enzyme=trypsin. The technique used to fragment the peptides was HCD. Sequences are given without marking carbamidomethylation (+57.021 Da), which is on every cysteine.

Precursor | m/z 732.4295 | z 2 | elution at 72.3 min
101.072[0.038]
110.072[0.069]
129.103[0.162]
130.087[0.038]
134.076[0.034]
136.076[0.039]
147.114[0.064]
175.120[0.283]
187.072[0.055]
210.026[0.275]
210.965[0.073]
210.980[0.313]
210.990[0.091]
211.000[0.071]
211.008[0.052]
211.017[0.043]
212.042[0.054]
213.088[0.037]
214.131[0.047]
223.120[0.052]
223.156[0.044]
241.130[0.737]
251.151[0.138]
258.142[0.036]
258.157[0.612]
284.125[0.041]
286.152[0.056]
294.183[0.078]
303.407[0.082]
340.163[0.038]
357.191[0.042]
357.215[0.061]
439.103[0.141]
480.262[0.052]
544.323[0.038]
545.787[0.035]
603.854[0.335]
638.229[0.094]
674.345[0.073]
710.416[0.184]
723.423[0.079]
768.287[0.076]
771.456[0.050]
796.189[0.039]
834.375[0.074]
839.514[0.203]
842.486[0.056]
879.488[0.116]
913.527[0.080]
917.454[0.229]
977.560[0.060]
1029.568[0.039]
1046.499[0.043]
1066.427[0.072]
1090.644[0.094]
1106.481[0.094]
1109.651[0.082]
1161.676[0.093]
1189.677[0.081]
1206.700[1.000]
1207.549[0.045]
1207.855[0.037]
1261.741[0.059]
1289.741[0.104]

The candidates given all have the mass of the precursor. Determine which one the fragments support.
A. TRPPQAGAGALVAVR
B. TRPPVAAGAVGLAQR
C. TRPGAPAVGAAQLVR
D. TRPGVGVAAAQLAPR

Final answer: B, TRPPVAAGAVGLAQR.

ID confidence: secure, 99%
Assignments:
101.07 → imm. Q
175.12 → y_1+
241.13 → b_2-NH3+
258.16 → b_2+
286.15 → y_2-NH3+
294.18 → internal PPV
357.19 → y_3-NH3+
544.32 → y_5+
603.85 → y_13++
723.42 → precursor-H2O++
771.46 → y_8+
842.49 → y_9+
913.53 → y_10+
977.56 → b_11+
1090.64 → b_12+
1109.65 → y_12+
1161.68 → b_13+
1189.68 → y_13-NH3+
1206.70 → y_13+
1261.74 → a_14+
1289.74 → b_14+